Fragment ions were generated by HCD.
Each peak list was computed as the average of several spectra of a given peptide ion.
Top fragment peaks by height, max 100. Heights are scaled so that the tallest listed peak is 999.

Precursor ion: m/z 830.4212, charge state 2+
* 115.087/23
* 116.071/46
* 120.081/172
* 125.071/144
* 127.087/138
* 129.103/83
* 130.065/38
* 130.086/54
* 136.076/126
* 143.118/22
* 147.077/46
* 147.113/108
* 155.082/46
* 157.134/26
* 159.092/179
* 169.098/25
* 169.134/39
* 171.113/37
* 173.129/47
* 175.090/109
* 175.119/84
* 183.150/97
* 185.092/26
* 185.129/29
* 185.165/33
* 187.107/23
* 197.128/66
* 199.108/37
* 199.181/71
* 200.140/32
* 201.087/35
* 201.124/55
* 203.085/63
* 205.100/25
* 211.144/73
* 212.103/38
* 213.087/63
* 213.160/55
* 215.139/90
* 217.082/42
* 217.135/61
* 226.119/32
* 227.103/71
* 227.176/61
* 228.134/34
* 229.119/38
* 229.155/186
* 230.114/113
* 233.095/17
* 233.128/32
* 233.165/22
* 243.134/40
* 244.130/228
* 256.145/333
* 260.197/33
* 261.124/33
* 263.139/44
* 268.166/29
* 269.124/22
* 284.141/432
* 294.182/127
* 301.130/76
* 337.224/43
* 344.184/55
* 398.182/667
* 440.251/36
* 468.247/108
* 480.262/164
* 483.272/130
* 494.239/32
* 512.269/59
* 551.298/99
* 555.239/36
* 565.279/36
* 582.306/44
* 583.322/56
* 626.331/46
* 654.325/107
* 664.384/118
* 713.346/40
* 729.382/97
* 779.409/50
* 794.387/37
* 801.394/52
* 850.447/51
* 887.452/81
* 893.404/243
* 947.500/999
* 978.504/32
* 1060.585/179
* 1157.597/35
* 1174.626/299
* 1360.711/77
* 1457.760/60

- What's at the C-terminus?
  Lysine [K].

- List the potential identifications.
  {"AMPWNLPADLAWFK": "confident"}

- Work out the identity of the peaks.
  947.500 is y8 | 398.182 is internal-PWN | 1174.626 is y10 | 159.092 is imm. W | 1060.585 is y9 | 120.081 is imm. F | 480.262 is y3 | 294.182 is y2 | 664.384 is y5 | 175.090 is a2 | 468.247 is internal-PADLA | 147.113 is y1 | 654.325 is internal-PADLAW | 551.298 is y4 | 729.382 is y12++ | 129.103 is y1-H2O | 1360.711 is y11 | 203.085 is b2 | 1457.760 is y12 | 130.086 is y1-NH3 | 850.447 is y7 | 779.409 is y6 | 713.346 is b6 | 1157.597 is y10-NH3